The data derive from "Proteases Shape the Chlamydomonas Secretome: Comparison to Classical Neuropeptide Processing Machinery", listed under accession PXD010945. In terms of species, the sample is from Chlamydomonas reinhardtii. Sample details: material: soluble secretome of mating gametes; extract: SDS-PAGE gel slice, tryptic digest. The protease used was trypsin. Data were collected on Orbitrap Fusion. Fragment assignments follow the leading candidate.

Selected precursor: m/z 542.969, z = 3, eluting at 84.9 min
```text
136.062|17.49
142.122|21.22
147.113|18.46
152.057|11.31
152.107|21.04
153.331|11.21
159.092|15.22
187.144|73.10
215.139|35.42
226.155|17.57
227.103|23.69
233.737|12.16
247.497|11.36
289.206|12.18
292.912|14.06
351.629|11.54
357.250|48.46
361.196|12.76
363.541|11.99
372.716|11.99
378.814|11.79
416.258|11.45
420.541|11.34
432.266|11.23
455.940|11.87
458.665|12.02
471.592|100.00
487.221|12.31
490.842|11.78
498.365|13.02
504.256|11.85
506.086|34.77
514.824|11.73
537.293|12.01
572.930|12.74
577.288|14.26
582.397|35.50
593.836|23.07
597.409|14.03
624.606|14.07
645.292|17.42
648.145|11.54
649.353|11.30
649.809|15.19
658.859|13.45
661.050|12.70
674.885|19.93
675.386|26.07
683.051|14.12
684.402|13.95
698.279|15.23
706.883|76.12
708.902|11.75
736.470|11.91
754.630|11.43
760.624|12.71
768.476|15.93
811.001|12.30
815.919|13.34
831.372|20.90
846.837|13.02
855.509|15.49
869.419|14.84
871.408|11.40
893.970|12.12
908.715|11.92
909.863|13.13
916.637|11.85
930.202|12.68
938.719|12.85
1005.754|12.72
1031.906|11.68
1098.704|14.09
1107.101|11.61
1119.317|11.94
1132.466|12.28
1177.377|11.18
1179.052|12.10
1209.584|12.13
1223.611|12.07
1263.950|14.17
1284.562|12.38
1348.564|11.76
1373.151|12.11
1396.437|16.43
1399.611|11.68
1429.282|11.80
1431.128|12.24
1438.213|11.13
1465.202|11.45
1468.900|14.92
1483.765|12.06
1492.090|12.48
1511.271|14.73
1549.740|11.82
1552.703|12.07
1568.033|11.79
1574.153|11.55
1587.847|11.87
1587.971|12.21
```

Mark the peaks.
147.113 y1, 357.250 y3, 582.397 y5, 768.476 y6, 855.509 y7, 537.293 y9²⁺, 593.836 y10²⁺, 706.883 y12²⁺, 471.592 y12³⁺, 215.139 b2, 649.353 y11-H2O²⁺, 674.885 y12-CH4SO²⁺, 187.144 a2, 487.221 int PEIM(ox), 645.292 int PEIM(ox)AS, 159.092 immonium W, 675.386 y12-CH4SO²⁺ iso1

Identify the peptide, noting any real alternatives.
LTPEIM(ox)ASWPKPLK (prob. 0.99)